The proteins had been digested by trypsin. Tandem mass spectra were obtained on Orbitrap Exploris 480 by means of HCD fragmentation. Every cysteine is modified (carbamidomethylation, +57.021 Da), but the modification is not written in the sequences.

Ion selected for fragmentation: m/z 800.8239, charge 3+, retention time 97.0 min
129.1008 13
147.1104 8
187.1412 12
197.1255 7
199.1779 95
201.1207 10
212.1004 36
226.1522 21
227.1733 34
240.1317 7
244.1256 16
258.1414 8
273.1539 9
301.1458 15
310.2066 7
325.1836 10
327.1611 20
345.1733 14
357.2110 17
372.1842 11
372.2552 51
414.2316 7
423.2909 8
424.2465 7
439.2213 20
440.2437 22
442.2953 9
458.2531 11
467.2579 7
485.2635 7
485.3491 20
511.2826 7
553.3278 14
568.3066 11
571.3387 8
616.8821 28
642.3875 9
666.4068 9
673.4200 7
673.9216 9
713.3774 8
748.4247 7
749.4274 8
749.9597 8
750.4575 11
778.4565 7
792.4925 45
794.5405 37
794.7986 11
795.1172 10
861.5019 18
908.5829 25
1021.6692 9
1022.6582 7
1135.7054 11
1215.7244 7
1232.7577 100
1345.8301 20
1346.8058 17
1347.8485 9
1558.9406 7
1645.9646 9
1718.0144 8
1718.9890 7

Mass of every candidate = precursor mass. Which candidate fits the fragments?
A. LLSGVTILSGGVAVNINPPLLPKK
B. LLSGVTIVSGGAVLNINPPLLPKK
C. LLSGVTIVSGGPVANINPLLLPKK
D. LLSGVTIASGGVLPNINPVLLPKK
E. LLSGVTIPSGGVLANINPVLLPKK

Result: D, LLSGVTIASGGVLPNINPVLLPKK. How many b and y ions does each candidate match? 7 for A, 7 for B, 5 for C, 13 for D and 9 for E.

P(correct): 0.99
Labelled peaks:
y(1)-H2O: 129.1008
y(1): 147.1104
internal-PV: 197.1255
a(2): 199.1779
internal-LS: 201.1207
internal-PN: 212.1004
internal-PK: 226.1522
b(2): 227.1733
internal-LSG-H2O: 240.1317
internal-SGV: 244.1256
internal-LSG: 258.1414
internal-SGGV: 301.1458
internal-VLP: 310.2066
internal-LPN: 325.1836
internal-SGVT: 345.1733
internal-LSGV: 357.2110
y(3): 372.2552
internal-PVLL: 423.2909
internal-PNIN: 439.2213
b(6)-H2O: 553.3278
b(6): 571.3387
y(11)++: 616.8821
b(7)-H2O: 666.4068
y(12)++: 673.4200
y(12)++ 13C: 673.9216
y(7): 794.5405
p-H2O+++: 794.7986
y(8): 908.5829
y(9): 1021.6692
y(10): 1135.7054
y(11)-NH3: 1215.7244
y(11): 1232.7577
y(12): 1345.8301
y(15): 1558.9406
y(16): 1645.9646